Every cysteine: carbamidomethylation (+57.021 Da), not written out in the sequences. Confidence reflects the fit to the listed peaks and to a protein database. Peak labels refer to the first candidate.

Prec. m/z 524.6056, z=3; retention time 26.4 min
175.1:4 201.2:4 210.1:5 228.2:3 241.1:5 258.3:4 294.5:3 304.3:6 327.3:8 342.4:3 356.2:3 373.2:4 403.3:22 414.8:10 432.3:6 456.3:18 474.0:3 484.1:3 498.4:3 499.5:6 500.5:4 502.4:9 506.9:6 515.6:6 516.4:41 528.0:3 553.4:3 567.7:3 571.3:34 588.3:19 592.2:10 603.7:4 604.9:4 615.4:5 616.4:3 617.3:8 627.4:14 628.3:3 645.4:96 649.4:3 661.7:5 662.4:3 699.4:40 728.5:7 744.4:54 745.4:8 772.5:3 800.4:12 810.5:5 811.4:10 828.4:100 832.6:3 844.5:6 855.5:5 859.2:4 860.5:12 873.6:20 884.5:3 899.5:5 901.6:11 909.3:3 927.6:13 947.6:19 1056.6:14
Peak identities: y1+ 175.1 | y2+ 304.3 | y3+ 403.3 | y4+ 516.4 | y5+ 645.4 | y6+ 744.4 | y7+ 873.6 | b2+ 228.2 | b3+ 327.3 | b4+ 456.3 | b5+ 571.3 | b7+ 828.4 | b7++ 414.8 | b8+ 927.6 | b9+ 1056.6 | y4-H2O+ 498.4 | y5-H2O+ 627.4 | y7-H2O+ 855.5 | b7-H2O+ 810.5 | b7-NH3+ 811.4 | a7+ 800.4 | b6+ or b12++ 699.4 | y5-H2O+ iso1 628.3 | y6+ iso1 745.4
Potential peptides:
1. RAVEDQEVEIVER (confidence 99%)
Modifications: none
Chemical formula: C65H110N20O25
Explained intensity: 71%
Cleavages seen: 11 of 12
Neutral mass: 1570.795 Da
Residues whose order the peaks leave open: R1-A2

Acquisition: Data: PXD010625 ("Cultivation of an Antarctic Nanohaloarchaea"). The study cultivates the Antarctic nanohaloarchaeon Candidatus Nanohaloarchaeum antarcticus and shows it depends on the haloarchaeal host Halorubrum lacusprofundi. Proteomics of an enrichment co-culture rich in the nanohaloarchaeon assessed its metabolic pathways and the very large SPEARE protein. Protein from one culture was separated by gel electrophoresis into molecular-weight slices, and each slice was analysed. Cell pellet bead-beaten in RIPA buffer; proteins separated on 3-8% Tris-acetate gel, silver-stained, sliced by size range, reduced, alkylated, trypsin-digested in gel; nanoLC-MS/MS on Orbitrap Fusion Lumos. Experimental condition: run type: fraction series; organism: Candidatus Nanohaloarchaeum antarcticus with Halorubrum lacusprofundi (enrichment co-culture); material: cells (whole cell protein extract); extract: SDS-PAGE gel slice, in-gel trypsin digest; fraction: gel slice 52-95 kDa. Protease for the digest: trypsin. MS used: Orbitrap Fusion Lumos. MS2 resolution: low (0.5 m/z tolerance).